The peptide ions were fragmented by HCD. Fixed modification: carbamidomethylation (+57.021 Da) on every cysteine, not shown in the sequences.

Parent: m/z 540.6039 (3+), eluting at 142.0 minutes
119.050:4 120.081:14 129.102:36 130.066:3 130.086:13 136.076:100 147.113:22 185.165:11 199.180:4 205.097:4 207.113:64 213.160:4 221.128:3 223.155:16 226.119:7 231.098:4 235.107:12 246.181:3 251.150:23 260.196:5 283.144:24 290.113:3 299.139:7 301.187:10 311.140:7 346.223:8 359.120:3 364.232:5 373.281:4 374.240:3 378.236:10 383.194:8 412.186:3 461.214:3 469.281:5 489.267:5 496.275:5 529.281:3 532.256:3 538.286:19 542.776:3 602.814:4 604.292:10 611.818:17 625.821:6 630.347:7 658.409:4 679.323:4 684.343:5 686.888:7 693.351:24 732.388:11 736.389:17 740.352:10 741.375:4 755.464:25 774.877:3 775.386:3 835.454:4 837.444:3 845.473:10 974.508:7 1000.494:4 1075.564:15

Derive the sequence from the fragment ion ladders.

Neutral precursor mass: 1618.790 Da, from m/z 540.6039 at charge 3+.

Starting from water plus a proton (19.018), the y series reads from the C-terminus:
y1 147.113: +128.095 = K
y2 246.181: +99.068 = V
y3 374.240: +128.059 = Q
y4 489.267: +115.027 = D
y5 604.292: +115.025 = D
y6 732.388: +128.096 = K
y7 845.473: +113.085 = L/I
y8 974.508: +129.035 = E
y9 1075.564: +101.056 = T
Last y ion to MH+: 544.23 = residues left unassigned

Sequence with mass gaps: [544.23 Da]TELKDDQVK. Read L as L or I.

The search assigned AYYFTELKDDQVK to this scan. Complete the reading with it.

544.23 = AYYF (calculated 544.232)
The peptide's calculated mass is 1618.788 Da.

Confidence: very strong
Fragment ions: imm(F) at 120.08, y1-H2O at 129.10, y1-NH3 at 130.09, imm(Y) at 136.08, y1 at 147.11, a2 at 207.11, int(TE) at 231.10, b2 at 235.11, y2 at 246.18, int(YF-CO) at 283.14, int(YF) at 311.14, int(DDQ) at 359.12, y3 at 374.24, int(YFT) at 412.19, y4 at 489.27, y9-H2O(2+) at 529.28, y9(2+) at 538.29, y10-H2O(2+) at 602.81, y5 at 604.29, y10(2+) at 611.82, y11-H2O(2+) at 684.34, y11(2+) at 693.35, y6 at 732.39, y12(2+) at 774.88, y7 at 845.47, y8 at 974.51, y9 at 1075.56